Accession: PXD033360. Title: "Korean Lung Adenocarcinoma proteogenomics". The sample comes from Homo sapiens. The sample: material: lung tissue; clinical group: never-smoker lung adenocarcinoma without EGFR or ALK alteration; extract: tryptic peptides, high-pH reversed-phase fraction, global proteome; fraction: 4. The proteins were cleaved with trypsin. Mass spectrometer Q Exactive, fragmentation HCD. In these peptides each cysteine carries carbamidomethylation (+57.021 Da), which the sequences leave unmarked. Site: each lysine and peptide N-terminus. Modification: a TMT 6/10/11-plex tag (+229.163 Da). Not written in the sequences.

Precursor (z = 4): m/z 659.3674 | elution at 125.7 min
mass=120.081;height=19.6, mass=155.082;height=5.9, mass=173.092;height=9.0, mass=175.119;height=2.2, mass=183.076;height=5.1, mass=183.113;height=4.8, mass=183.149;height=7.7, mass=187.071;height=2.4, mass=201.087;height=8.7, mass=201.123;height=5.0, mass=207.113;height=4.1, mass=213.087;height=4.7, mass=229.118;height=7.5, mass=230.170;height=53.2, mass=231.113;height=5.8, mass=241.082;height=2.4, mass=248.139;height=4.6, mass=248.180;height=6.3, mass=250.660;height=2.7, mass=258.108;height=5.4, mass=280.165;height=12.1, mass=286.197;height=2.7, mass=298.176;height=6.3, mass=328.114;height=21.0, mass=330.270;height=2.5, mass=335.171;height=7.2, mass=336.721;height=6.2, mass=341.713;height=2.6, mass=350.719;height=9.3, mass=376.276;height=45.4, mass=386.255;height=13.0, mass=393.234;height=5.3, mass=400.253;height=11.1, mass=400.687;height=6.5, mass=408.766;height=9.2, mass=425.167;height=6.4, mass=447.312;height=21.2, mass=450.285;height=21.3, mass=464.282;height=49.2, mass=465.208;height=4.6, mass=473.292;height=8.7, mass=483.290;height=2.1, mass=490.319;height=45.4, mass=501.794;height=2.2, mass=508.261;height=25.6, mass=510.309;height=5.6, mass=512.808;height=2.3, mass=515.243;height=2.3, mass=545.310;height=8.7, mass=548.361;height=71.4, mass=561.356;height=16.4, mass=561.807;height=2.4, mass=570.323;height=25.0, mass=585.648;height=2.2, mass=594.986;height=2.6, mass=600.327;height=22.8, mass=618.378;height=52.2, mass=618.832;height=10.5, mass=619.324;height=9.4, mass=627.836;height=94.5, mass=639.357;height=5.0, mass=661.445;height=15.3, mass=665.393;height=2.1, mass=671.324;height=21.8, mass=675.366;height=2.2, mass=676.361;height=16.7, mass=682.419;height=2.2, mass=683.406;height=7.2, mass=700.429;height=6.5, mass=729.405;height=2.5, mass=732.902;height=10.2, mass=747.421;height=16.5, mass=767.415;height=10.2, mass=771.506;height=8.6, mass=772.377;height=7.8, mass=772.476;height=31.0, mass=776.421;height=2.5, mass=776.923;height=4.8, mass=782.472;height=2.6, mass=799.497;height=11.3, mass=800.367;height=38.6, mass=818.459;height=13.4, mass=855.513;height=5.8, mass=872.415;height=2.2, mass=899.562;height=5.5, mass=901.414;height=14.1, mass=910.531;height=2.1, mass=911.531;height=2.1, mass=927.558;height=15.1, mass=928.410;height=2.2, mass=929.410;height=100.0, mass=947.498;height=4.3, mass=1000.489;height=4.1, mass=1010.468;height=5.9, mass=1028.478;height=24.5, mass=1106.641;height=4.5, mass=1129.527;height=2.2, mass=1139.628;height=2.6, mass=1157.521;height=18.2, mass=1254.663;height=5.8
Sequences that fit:
* RNVTVQPDDPISFM(+15.99)QLTAK (90%)
Theoretical neutral mass: 2633.4253 Da
Precursor mass error: +5.8 ppm
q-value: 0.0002
Protein: Coatomer subunit beta (COPB1, P53618)
Protein positions: 661-679
Protein's organism: Homo sapiens
Precursor neutral mass: 2633.440 Da
Ion assignments: 120.081: imm(F); 155.082: internal TA-H2O; 173.092: internal TA; 183.113: internal VT-H2O; 201.123: internal VT; 213.087: internal PD; 230.170: intact tag; 250.660: b2++; 280.165: internal PIS-H2O; 298.176: internal PIS; 328.114: internal PDD; 341.713: b4-H2O++; 350.719: b4++; 376.276: y1; 400.253: b5++; 425.167: internal PDDP; 447.312: y2; 464.282: b6++; 483.290: b2-NH3; 512.808: b7++; 548.361: y3; 561.807: b8-NH3++; 570.323: b8++; 618.832: b9-H2O++; 619.324: b9-NH3++; 627.836: b9++; 661.445: y4; 676.361: b10++; 682.419: b4-H2O; 683.406: b4-NH3; 700.429: b4; 732.902: b11++; 767.415: b12-H2O++; 771.506: a5; 772.476: y5-NH3; 776.421: b12++; 776.923: b12++ iso1; 782.472: b5-NH3; 799.497: b5; 899.562: a6; 910.531: b6-NH3; 911.531: b6-NH3 iso1; 927.558: b6; 1106.641: y8-CH4SO; 1139.628: b8; 1254.663: b9
Probable second peptide in the scan: YDYEEVEAEGANK [z=3] - 490.319: y2; 508.261: b2; 561.356: y3; 618.378: y4; 671.324: b3; 747.421: y5; 800.367: b4; 818.459: y6; 929.410: b5; 947.498: y7; 1028.478: b6; 1157.521: b7